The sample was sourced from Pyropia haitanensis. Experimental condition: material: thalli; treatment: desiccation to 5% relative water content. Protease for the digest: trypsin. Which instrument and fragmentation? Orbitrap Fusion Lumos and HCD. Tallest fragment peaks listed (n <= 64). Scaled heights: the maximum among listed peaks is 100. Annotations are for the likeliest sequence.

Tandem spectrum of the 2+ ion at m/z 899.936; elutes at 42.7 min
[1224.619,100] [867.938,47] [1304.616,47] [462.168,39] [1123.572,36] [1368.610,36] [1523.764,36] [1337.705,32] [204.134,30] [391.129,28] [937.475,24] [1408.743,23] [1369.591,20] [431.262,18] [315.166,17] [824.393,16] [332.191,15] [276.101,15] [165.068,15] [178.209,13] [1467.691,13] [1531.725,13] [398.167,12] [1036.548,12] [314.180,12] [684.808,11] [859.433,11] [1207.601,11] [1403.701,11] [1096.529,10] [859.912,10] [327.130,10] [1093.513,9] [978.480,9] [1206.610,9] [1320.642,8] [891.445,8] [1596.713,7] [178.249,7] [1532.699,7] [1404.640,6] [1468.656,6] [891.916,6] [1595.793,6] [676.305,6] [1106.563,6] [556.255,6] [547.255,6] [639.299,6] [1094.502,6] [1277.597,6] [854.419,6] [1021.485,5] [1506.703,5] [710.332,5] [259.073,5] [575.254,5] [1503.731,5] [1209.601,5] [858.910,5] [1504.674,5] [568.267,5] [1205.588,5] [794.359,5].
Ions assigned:
m/z 204.134: y2 +GK
m/z 332.191: y3 +Q
m/z 431.262: y4 +V
m/z 568.267: y5 +D[+21.9819]
m/z 639.299: y6 +A
m/z 710.332: y7 +A
m/z 824.393: y8 +N
m/z 937.475: y9 +I
m/z 1036.548: y10 +V
m/z 1123.572: y11 +S
m/z 1224.619: y12 +T
m/z 1337.705: y13 +I
m/z 1408.743: y14 +A
m/z 1523.764: y15 +D
m/z 276.101: b2 +M[+15.9949]Q
m/z 391.129: b3 +D
m/z 462.168: b4 +A
m/z 575.254: b5 +I
m/z 676.305: b6 +T
m/z 1368.610: b13
m/z 1467.691: b14 +V
m/z 314.180: y3-H2O
m/z 315.166: y3-NH3
m/z 1106.563: y11-NH3
m/z 1206.610: y12-H2O
m/z 1207.601: y12-NH3
m/z 259.073: b2-NH3
m/z 327.130: b3-CH4SO
m/z 398.167: b4-CH4SO
m/z 1304.616: b13-CH4SO
m/z 547.255: a5
m/z 867.938: p-CH4SO++
Peptide matches: {"M[+15.9949]QDAITSVINAADVQGK + a sodium ion in place of a proton (+21.982 Da) (site open)": "strong"}
Neutral mass: 1797.857 Da